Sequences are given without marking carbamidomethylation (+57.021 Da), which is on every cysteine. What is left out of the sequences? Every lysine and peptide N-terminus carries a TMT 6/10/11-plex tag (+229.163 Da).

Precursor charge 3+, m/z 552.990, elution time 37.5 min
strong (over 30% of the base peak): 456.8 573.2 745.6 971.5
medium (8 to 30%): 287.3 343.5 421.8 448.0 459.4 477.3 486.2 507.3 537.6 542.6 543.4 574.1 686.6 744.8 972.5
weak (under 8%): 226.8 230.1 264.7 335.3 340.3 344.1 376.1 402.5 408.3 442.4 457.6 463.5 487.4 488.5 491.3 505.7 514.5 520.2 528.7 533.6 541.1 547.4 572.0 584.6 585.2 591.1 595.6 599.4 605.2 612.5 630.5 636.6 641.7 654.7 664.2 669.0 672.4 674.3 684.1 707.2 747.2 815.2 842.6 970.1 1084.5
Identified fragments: {"573.2": "y3", "971.5": "b7", "745.6": "b5", "456.8": "y6 2+", "574.1": "y3 13C", "421.8": "b6 2+", "486.2": "b7 2+", "448.0": "y6-H2O 2+", "686.6": "y4", "459.4": "y2", "287.3": "y3 2+", "972.5": "b7 13C", "477.3": "b7-H2O 2+", "612.5": "b4-H2O", "514.5": "y7 2+", "408.3": "y5 2+", "842.6": "b6", "630.5": "b4"}
Leading candidate: LVTSDPEINT[Dehydrated]K
Estimated confidence: fairly confident
Modifications: dehydration on T10
Molecular formula: C68[13C]8H127N15[15N]2O23
Explained intensity: 65%
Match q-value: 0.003
Taxon: Mus musculus
Observed mass: 1655.948 Da
Stretches of unproven order: L1-S4, T10-K11

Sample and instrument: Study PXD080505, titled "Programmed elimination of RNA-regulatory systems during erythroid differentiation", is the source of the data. The study's record names Homo sapiens and Mus musculus. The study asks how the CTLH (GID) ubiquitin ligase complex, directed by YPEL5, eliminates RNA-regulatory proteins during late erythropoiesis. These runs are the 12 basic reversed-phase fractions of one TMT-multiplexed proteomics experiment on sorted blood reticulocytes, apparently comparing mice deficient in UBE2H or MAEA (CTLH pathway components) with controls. Experimental condition: material: sorted blood reticulocytes; method: TMT multiplexed, SPS-MS3 with FAIMS; fraction: BPRP fraction 05. Proteins were proteolysed with trypsin. Peptide fragmentation: CID. Fragments were measured at unit resolution, so match them within 0.5 m/z.